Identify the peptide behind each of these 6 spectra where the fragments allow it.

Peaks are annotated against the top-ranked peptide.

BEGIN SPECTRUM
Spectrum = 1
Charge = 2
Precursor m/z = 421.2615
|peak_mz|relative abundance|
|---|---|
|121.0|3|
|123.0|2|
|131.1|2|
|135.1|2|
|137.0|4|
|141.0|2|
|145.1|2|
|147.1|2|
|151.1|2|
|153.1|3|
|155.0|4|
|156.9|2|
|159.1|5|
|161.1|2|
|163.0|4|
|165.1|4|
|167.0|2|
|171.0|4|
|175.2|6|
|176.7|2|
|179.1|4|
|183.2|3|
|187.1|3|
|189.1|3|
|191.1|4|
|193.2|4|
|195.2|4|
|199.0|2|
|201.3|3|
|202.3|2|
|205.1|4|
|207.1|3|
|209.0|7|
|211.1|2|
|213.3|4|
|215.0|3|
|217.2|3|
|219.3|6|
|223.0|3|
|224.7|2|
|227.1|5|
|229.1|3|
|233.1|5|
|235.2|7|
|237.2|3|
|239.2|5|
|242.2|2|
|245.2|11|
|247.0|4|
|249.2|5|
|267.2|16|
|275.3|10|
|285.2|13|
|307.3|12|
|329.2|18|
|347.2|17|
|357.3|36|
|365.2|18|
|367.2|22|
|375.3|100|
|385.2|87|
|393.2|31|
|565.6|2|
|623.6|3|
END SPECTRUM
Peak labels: no ion series assigned
Proposed sequence: no peptide assigned
Neutral mass: 840.508 Da

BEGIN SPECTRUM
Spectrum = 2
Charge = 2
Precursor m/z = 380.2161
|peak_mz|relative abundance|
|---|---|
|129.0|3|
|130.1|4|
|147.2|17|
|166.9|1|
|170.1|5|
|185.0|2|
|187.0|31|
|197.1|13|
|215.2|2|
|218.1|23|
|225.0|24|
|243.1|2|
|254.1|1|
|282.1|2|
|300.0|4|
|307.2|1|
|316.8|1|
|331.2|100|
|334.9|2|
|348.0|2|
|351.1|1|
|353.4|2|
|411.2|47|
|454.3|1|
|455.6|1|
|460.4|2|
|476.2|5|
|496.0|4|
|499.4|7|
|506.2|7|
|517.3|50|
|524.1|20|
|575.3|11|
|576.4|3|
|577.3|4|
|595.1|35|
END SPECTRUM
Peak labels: y1-H2O+ = 129.0; y1-NH3+ = 130.1; y1+ = 147.2; a2+ = 215.2; y2+ = 218.1; b2-H2O+ = 225.0; b2+ = 243.1; b3-H2O+ = 282.1; y3+ = 331.2; b4-H2O+ = 411.2; y5+ = 517.3; b5-H2O+ = 524.1
Proposed sequence: EIGELAK
How sure: 0.85
Mods: none | Formula: C33H58N8O12 | Calculated mass: 758.4174 Da | Matched intensity: 67% | Cleavages seen: 4 of 6 | Neutral mass: 758.418 Da | Order taken from the database: E1-I2, G3-E4

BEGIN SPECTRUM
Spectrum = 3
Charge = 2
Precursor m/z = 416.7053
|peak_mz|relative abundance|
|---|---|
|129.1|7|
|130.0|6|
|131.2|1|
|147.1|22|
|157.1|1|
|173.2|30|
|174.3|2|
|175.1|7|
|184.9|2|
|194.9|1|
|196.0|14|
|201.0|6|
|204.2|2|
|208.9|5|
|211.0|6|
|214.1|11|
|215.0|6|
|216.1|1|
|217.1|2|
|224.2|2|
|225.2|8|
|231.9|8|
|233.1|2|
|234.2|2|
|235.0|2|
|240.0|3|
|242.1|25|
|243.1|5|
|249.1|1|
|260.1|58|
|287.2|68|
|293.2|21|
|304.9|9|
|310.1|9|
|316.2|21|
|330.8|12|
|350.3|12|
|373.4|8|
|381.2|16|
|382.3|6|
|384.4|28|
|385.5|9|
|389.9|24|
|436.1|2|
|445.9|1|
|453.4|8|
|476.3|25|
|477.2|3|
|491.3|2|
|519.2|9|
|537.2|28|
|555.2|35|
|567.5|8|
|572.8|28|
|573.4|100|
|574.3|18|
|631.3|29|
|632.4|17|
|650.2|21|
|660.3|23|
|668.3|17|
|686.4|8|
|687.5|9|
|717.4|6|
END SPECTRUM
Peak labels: no ion series assigned
Proposed sequence: not identified
Neutral mass: 831.396 Da

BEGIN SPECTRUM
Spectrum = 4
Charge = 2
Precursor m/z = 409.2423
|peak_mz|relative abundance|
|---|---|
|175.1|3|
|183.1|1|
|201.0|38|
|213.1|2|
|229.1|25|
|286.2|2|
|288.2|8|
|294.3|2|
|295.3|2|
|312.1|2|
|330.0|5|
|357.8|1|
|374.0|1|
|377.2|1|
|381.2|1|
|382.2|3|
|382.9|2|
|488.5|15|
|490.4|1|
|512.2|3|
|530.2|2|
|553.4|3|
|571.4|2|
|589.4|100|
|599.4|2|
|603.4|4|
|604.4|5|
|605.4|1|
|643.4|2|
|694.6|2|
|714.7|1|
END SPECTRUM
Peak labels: y1+ = 175.1; a2+ = 201.0; b2+ = 229.1; y5-H2O++ = 286.2; y2+ = 288.2; b3+ = 330.0; y4+ = 488.5; b5-H2O+ = 512.2; y5-H2O+ = 571.4; y5+ = 589.4
Proposed sequence: DITSILR
How sure: 0.70
Neutral mass: 816.470 Da

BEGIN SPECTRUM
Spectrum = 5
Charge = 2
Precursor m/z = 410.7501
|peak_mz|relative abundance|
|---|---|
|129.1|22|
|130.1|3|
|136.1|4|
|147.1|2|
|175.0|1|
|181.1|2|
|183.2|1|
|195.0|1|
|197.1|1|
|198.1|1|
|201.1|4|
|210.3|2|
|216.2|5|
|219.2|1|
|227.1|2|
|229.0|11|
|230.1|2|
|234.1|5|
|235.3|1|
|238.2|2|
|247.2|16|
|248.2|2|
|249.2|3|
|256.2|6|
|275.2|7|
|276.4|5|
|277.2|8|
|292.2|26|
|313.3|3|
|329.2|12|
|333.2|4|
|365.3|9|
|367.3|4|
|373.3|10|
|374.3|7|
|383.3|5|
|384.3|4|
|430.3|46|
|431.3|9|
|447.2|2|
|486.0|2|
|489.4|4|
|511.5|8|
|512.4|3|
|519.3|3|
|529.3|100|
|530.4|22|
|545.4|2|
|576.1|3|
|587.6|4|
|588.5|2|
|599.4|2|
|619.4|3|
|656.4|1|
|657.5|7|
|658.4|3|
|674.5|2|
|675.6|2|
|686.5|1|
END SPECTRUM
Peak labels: y1-H2O+ = 129.1; y2-H2O+ = 216.2; y2+ = 234.1; b2-NH3+ = 275.2; b2+ = 292.2; y3+ = 333.2; b3-H2O+ = 373.3; y4+ = 430.3; y4+ isotope = 431.3; y5+ = 529.3; y5+ isotope = 530.4; b6+ = 674.5
Proposed sequence: YKVPVSK
How sure: 0.95
Mods: none | Formula: C39H65N9O10 | Calculated mass: 819.4854 Da | Matched intensity: 59% | Cleavages seen: 5 of 6 | Neutral mass: 819.486 Da | Order taken from the database: Y1-K2

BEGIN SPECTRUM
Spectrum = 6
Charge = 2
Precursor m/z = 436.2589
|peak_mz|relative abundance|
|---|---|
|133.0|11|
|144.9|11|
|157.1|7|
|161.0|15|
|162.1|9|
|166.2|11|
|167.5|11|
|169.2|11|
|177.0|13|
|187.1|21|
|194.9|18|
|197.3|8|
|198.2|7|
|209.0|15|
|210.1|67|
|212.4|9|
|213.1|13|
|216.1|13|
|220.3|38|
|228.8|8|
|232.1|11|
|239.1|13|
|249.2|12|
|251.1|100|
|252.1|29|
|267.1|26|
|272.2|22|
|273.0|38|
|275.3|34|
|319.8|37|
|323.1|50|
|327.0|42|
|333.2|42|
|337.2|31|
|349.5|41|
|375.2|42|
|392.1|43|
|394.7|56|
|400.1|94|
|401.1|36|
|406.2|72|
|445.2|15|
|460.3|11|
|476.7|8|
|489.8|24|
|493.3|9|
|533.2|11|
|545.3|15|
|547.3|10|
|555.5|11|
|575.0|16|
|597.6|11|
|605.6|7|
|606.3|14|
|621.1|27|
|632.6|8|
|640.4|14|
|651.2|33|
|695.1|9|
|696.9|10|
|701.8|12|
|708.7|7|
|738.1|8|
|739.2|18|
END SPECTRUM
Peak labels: no ion series assigned
Proposed sequence: no peptide assigned
Neutral mass: 870.503 Da

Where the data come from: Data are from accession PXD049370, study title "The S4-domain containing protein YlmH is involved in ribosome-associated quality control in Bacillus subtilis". Source organism: Bacillus subtilis subsp. subtilis str. 168. The protein sample was treated with trypsin for digestion. Data were collected on Q Exactive Plus. Low-resolution MS/MS; allow 0.5 m/z on fragment masses.